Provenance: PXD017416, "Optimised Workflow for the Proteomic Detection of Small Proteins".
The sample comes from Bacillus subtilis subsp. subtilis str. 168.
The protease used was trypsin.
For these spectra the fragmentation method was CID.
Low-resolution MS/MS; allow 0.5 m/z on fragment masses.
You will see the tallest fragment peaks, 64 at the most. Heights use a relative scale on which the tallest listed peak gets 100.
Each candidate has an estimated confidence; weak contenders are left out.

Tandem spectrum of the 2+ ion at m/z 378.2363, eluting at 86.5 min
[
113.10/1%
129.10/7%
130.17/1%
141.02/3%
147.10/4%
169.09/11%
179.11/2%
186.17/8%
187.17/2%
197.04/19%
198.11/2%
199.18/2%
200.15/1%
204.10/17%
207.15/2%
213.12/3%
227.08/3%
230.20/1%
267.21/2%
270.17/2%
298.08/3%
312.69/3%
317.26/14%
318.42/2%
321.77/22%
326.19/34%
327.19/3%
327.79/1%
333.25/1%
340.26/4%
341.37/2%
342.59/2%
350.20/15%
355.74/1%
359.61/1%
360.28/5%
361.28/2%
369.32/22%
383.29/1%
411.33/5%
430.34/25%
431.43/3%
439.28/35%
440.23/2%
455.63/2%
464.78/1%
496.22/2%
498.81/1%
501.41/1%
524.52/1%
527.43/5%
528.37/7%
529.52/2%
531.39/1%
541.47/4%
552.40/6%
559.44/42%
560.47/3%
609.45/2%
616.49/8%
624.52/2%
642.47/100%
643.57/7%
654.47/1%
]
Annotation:
y1 +K 147.10
y2 +G 204.10
y3 +L 317.26
y4 +L 430.34
y5 +E 559.44
y6 +G 616.49
b2 +(+26.02)-LG 197.04
b3 +E 326.19
b4 +L 439.28
b5 +L 552.40
y1-H2O 129.10
y2-H2O 186.17
b2-H2O 179.11
a2 169.09
a4 411.33
precursor-H2O^2 369.32
y4 M+1 431.43
b4 M+1 440.23
y5 M+1 560.47
Peptide: (+26.02)-LGELLGK [0.55]